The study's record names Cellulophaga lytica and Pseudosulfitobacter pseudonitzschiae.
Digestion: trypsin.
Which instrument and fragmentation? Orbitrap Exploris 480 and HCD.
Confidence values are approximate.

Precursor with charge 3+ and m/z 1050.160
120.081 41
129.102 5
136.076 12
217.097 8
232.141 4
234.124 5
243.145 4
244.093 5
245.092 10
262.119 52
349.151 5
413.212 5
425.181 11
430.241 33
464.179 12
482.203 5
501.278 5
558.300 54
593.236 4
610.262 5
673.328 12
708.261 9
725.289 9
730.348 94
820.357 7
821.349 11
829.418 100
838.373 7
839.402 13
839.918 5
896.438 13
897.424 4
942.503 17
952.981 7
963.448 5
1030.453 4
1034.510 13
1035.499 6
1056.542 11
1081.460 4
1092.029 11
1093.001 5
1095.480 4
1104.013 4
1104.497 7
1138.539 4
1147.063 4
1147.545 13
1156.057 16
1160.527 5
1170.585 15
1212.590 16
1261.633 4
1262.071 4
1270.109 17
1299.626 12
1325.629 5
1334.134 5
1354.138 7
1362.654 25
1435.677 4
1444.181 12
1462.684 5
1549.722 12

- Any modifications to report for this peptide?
  Nope.

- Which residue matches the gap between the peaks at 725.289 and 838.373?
  It works out to 113.084, which fits leucine or isoleucine (L/I) (residue mass 113.084).

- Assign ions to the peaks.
  - y2, 232.141
- y4, 430.241
- y5, 501.278
- y6, 558.300
- y7, 673.328
- y8, 730.348
- y9, 829.418
- y10, 942.503
- y11, 1056.542
- y12, 1170.585
- y13, 1299.626
- y14, 1462.684
- y15, 1549.722
- y17^2+, 896.438
- y18^2+, 952.981
- y19^2+, 1034.510
- y20^2+, 1092.029
- y21^2+, 1156.057
- y22^2+, 1212.590
- y23^2+, 1270.109
- y24^2+, 1334.134
- y25^2+, 1362.654
- y26^2+, 1444.181
- b2, 262.119
- b3, 425.181
- b4, 482.203
- b5, 610.262
- b6, 725.289
- b7, 838.373
- b9, 1081.460
- b19^2+, 1160.527
- y4-NH3, 413.212
- y21-NH3^2+, 1147.545
- y24-NH3^2+, 1325.629
- y25-NH3^2+, 1354.138
- y26-NH3^2+, 1435.677
- b2-NH3, 245.092
- b5-NH3, 593.236
- b6-NH3, 708.261
- b7-H2O, 820.357
- b7-NH3, 821.349
- b18-NH3^2+, 1095.480
- a2, 234.124
- NK internal, 243.145
- QD internal, 244.093
- YGQ internal, 349.151
- YGQD internal, 464.179
- F immonium, 120.081
- Y immonium, 136.076

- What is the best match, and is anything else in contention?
  FNYGQDIQDYINKSYENNIVGDGAPTGR, probability 99%

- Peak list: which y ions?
  y2, y4, y5, y6, y7, y8, y9, y10, y11, y12, y13, y14, y15, y17, y18, y19, y20, y21, y22, y23, y24, y25 and y26.

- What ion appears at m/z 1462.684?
  The peak at m/z 1462.684 is the ion y14, which here means the last 14 residues (YENNIVGDGAPTGR), charge 1+.